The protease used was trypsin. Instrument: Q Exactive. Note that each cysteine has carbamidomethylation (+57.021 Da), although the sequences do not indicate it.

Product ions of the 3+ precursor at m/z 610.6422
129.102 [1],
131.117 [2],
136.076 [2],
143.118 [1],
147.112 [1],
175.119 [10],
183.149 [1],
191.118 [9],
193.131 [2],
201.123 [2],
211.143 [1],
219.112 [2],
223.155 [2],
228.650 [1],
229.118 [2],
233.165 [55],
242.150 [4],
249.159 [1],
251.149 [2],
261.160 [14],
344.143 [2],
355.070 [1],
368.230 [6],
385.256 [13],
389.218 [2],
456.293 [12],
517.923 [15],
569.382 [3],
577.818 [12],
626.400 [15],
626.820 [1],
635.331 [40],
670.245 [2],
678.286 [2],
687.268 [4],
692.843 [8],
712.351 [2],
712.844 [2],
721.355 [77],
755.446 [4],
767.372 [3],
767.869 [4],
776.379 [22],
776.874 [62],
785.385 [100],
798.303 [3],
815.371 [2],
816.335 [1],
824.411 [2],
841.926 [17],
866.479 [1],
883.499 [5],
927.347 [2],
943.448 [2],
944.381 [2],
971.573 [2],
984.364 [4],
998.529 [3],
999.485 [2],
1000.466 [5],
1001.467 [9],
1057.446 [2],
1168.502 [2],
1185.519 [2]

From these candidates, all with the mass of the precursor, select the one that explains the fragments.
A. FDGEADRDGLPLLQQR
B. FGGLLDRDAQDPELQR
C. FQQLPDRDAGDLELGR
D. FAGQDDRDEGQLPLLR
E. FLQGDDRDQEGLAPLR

The peptide is FLQGDDRDQEGLAPLR (E).

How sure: 99%
Ions assigned: y1 (175.119), internal PL-CO (183.149), y3^2 (193.131), internal PL (211.143), y4^2 (228.650), a2 (233.165), internal LQ (242.150), b2 (261.160), y3-NH3 (368.230), y3 (385.256), b3 (389.218), y4 (456.293), y5 (569.382), y10^2 (577.818), y6 (626.400), y11-NH3^2 (626.820), y11^2 (635.331), y12^2 (692.843), y13-H2O^2 (712.351), y13-NH3^2 (712.844), y13^2 (721.355), y7 (755.446), y14-H2O^2 (776.379), y14-NH3^2 (776.874), y14^2 (785.385), b7-NH3 (815.371), y15^2 (841.926), y8-NH3 (866.479), y8 (883.499), y9 (998.529)